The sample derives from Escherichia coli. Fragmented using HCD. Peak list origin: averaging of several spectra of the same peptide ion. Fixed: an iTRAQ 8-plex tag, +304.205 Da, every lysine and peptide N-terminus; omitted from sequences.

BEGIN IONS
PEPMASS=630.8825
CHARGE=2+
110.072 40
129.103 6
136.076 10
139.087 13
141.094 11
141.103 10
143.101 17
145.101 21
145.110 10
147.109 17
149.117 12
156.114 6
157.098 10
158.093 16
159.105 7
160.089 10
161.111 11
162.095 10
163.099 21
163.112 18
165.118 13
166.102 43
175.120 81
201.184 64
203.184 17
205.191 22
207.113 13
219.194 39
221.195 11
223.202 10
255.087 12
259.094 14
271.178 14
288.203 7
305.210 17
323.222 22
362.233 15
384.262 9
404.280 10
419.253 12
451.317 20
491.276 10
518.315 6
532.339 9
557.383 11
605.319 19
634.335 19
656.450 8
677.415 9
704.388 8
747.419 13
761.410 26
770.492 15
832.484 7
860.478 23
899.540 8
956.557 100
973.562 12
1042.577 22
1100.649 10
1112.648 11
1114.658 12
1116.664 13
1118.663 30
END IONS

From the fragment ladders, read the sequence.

The precursor has m/z 630.8825 and charge 2+, which gives a neutral mass of 1259.750 Da.

y-ion ladder, read starting at the C-terminus, from H2O plus a proton (19.018):
y1 175.120: +156.102 = R
y2 288.203: +113.083 = L/I
y? 557.383: +269.180 = perhaps L/I + R (order unknown)
y? 656.450: +99.067 = V
y? 770.492: +114.042 = N
y? 899.540: +129.048 = E
From the last y ion up to MH+: 361.22 = G with the terminal +304.21

Starting from a proton (1.007), the b series reads from the N-terminus:
b1 362.233: +361.226 = G with the terminal +304.21
b2 491.276: +129.043 = E
b3 605.319: +114.043 = N
b4 704.388: +99.069 = V
b5 761.410: +57.022 = G
b6 860.478: +99.068 = V
b7 973.562: +113.084 = L/I
What is left from the last b ion to MH+ less water: 269.19 = perhaps L/I + R (order unknown)

We match the spectrum to GENVGVLLR, calculated mass 1259.750 Da. The masses do not tell L from I, so that choice is not read from the ladders.

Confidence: very strong
Fragment matches: y1-NH3 = 158.093; y1 = 175.120; y2-NH3 = 271.178; y2 = 288.203; whole tag = 305.210; b1 = 362.233; y3-NH3 = 384.262; b2 = 491.276; y5 = 557.383; b3 = 605.319; y6 = 656.450; b4 = 704.388; b5 = 761.410; y7 = 770.492; a6 = 832.484; b6 = 860.478; y8 = 899.540; b7 = 973.562